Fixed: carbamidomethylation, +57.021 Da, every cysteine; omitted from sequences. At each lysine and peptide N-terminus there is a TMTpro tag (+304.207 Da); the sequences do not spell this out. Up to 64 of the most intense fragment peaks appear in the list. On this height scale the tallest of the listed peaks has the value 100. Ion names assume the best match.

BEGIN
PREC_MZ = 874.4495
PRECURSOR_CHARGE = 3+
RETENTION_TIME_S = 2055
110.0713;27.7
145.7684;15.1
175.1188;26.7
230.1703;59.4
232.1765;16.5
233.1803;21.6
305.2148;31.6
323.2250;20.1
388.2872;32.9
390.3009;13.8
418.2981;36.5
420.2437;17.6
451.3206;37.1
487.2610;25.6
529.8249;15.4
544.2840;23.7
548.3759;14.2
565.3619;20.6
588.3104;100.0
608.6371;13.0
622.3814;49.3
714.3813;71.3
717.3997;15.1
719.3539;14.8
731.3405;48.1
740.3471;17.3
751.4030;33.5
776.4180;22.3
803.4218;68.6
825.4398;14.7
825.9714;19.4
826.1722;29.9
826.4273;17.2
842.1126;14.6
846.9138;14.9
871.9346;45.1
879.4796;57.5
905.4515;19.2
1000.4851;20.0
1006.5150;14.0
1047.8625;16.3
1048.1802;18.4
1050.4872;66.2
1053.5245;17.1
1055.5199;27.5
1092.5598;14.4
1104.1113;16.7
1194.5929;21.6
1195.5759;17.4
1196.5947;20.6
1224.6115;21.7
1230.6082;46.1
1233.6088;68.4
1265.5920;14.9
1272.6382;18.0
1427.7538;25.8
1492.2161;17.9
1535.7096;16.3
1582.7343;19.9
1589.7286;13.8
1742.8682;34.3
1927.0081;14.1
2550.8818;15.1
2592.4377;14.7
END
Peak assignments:
- 714.3813: b9++
- 879.4796: y7
- 622.3814: y4
- 871.9346: b12++
- 451.3206: y1
- 418.2981: b1
- 1742.8682: b12
- 305.2148: cleaved tag
- 1427.7538: b9
- 1194.5929: y10
- 565.3619: y3
- 1000.4851: b15++
- 1535.7096: y13
- 390.3009: a1
Interpretation: LQQQQRPEDAEDGAEGGGK
Reliability: probable, 90%
Chemical formula: C96[13C]14H179N29[15N]4O40
Precursor mass error: -2.7 ppm
Bonds covered: 7 of 18
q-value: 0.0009
From protein: RNA cytosine C(5)-methyltransferase NSUN2 (NSUN2, Q08J23)
Species: Homo sapiens
Order taken from the database: Q2-R6, P7-D9, A10-D12, G13-E15

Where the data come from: Organism of origin: Homo sapiens. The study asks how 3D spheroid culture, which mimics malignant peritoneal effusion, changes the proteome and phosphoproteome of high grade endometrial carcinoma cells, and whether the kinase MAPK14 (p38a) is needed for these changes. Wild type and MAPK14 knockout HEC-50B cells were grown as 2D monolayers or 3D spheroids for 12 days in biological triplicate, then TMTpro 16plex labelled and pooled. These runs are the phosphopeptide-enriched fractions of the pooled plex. The sample: strain: HEC-50B; material: cells; time: 12 days culture; extract: phosphopeptides (Fe-NTA enrichment); mixed conditions: wild type and MAPK14 knockout, 2D monolayer and 3D spheroid; fraction: 2. Proteins were subjected to digestion with trypsin. MS2 spectra: HCD, acquired on Orbitrap Exploris 480.